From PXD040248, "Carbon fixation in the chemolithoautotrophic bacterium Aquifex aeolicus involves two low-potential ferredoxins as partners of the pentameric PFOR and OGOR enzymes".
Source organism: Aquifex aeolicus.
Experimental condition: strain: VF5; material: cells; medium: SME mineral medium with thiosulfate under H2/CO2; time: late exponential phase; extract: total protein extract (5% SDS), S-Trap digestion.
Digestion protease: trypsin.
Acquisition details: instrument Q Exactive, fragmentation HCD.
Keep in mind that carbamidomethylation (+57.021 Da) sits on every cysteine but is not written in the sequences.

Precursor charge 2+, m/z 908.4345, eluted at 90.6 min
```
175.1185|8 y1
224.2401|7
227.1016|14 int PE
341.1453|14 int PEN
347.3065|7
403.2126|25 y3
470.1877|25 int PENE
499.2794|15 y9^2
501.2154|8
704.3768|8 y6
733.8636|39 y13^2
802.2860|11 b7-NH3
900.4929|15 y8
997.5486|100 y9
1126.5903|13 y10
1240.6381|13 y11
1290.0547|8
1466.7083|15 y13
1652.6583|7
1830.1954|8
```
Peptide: GEYPENEPPVTTVPMR
Probability correct: 0.99
Close rivals: none
Modifications: none | Error: +2.0 ppm | Bond coverage: 8 of 15 | Protein match: 7-cyano-7-deazaguanine synthase (queC, O67003) | Position in protein: 87-102 | Species: Aquifex aeolicus | Neutral mass: 1814.854 Da